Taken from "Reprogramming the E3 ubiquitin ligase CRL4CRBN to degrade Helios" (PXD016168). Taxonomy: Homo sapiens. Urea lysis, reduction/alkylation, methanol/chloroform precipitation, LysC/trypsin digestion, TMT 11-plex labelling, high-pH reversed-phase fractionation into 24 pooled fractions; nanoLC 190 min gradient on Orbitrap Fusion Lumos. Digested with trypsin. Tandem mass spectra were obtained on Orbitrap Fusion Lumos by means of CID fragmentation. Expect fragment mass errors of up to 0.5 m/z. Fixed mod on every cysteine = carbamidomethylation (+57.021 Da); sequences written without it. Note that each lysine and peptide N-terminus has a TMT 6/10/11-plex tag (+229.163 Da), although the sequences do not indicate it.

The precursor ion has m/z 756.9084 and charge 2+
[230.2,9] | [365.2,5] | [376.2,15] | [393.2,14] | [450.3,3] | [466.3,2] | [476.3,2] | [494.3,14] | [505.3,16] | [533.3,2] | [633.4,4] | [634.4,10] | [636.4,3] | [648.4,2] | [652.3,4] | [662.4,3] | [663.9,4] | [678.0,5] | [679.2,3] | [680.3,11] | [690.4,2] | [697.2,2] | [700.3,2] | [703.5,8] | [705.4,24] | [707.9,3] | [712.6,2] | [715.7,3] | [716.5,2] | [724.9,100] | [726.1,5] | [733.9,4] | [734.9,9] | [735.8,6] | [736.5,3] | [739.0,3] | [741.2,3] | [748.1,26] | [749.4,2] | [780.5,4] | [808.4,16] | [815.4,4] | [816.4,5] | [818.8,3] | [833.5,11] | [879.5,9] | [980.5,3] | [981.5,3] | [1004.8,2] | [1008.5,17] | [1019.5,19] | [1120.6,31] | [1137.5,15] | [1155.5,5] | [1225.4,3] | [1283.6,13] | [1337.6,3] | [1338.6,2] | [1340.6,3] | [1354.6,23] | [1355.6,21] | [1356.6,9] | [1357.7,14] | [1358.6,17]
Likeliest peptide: YTWQAEEK
How sure: confident
Next best: none found
Formula: C64[13C]8H107N13[15N]2O20 | Calculated monoisotopic mass: 1511.8026 Da | Precursor error: -0.2 ppm | Intensity explained: 47% | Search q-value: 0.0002 | Source protein: Phospholipid-transporting ATPase IF (ATP11B, Q9Y2G3) | Residues: 309-316 | Measured neutral mass: 1511.802 Da | Order not shown by the fragments: none
Assigned peaks: y1 (376.2) | y2 (505.3) | y3 (634.4) | y4 (705.4) | y5 (833.5) | y6 (1019.5) | y7 (1120.6) | b1 (393.2) | b2 (494.3) | b3 (680.3) | b4 (808.4) | b5 (879.5) | b6 (1008.5) | b7 (1137.5) | y5-H2O (815.4) | y5-NH3 (816.4) | b2-H2O (476.3) | b3-H2O (662.4) | a1 (365.2) | a2 (466.3) | a3 (652.3) | a4 (780.5) | a6 (980.5) | precursor-H2O++ (748.1)